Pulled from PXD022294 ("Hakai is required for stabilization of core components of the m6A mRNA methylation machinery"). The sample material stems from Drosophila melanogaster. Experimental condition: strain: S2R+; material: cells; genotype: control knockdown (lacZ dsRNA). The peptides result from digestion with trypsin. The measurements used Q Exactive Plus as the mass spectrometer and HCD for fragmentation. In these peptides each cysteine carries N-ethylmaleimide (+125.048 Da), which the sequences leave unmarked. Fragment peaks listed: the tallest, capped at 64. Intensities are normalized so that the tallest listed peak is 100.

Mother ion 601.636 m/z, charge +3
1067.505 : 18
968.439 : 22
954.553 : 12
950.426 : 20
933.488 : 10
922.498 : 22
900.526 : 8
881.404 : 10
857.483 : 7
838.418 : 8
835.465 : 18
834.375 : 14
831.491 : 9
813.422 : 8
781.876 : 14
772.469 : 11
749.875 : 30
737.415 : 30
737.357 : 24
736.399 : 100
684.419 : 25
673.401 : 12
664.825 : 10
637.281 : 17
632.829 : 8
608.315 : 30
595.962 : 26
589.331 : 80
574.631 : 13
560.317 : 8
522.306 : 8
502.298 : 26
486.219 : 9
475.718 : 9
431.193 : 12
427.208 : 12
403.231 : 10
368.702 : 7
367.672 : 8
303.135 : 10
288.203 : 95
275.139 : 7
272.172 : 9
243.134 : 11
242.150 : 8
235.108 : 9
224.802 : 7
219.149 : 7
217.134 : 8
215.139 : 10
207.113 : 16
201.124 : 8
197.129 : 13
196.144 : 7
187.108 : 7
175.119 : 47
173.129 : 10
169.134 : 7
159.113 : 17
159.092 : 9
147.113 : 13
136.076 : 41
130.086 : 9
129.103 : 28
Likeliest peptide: YSKEEPFSVFSVDIR
Est. probability: 0.99
Runners-up: n/a
Formula: C83H123N19O26 | Matched intensity: 55% | Protein's organism: Drosophila melanogaster | Neutral mass: 1801.886 Da | Order not shown by the fragments: Y1-E5
Interpreted peaks:
y6	736.399
y2	288.203
y5	589.331
y1	175.119
Imm-Y	136.076
p-NH3^3	595.962
y4	502.298
y8	922.498
b8	968.439
b8-H2O	950.426
b9	1067.505
y7	835.465
b5	637.281
internal SV-CO	159.113
internal FS-CO	207.113
b7	881.404
y3	403.231
b8-H2O^2	475.718
internal FS	235.108
b6^2	367.672
internal SV	187.108
y6^2	368.702